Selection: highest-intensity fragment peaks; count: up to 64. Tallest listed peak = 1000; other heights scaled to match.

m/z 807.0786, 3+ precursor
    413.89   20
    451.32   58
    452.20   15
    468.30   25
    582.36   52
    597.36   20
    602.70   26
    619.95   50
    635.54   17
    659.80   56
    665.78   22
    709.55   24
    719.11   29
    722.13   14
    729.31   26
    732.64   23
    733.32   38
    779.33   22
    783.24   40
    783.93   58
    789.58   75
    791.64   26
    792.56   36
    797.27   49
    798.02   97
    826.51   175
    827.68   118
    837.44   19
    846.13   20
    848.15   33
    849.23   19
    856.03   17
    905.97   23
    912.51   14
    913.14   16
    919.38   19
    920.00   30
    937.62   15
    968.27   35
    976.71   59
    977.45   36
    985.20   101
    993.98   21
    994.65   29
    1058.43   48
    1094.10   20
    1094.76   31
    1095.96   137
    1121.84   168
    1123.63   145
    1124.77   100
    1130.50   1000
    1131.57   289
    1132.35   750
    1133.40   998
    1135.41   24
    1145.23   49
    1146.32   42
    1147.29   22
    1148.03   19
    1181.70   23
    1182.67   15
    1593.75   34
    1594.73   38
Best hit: not identified
Neutral mass: 2418.214 Da

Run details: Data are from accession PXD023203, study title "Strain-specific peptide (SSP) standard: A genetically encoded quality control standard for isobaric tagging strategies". The specimen is from Mus musculus. Experimental condition: material: liver; mixed channels: liver from 8 mouse strains (129S1/SvImJ, A/J, C57BL/6J, CAST/EiJ, NOD/ShiLtJ, NZO/HlLtJ, PWK/PhJ, WSB/EiJ). Protein cleavage by trypsin. These are CID spectra acquired on Orbitrap Eclipse. Fragments were measured at unit resolution, so match them within 0.5 m/z.